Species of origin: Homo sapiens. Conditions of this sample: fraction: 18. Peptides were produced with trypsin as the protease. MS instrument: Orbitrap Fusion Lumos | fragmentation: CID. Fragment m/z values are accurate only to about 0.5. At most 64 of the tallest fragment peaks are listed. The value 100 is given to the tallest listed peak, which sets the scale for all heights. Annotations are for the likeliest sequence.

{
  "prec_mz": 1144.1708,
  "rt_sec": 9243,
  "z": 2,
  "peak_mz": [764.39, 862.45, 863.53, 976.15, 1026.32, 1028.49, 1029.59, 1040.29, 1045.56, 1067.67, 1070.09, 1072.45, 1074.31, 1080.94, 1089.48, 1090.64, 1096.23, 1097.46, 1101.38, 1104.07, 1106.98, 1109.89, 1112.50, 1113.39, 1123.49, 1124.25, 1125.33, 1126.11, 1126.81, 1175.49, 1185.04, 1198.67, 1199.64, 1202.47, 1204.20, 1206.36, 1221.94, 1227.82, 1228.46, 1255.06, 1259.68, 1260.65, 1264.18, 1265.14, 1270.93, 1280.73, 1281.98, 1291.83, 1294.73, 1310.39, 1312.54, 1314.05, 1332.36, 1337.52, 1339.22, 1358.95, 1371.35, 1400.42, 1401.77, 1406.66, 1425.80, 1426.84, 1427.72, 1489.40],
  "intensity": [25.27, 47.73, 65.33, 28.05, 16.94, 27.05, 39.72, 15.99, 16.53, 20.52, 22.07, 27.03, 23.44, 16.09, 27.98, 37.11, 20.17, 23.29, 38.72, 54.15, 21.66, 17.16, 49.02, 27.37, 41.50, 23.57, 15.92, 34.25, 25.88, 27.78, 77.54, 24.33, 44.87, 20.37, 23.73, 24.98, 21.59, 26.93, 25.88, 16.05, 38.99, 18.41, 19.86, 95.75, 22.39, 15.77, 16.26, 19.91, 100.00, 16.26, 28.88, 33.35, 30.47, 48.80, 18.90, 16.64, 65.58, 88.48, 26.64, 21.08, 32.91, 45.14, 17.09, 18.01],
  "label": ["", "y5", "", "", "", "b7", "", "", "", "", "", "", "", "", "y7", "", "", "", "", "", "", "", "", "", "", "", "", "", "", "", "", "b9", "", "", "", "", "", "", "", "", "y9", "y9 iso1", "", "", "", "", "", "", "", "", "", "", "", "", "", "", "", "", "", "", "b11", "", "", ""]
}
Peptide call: [TMT6plex]-ELVLNTEGINLPELFK[TMT6plex]
Chance of being right: 90%
Modified residues: a TMT 6/10/11-plex tag on the N-terminus and a TMT 6/10/11-plex tag on K16; Mass error: +1.3 ppm; Intensity explained: 11%; Bond coverage: 3 of 15; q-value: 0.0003; From protein: DNA-directed RNA polymerase I subunit RPA1 (POLR1A, O95602); Protein positions: 1575-1590; Protein's organism: Homo sapiens; Measured neutral mass: 2286.327 Da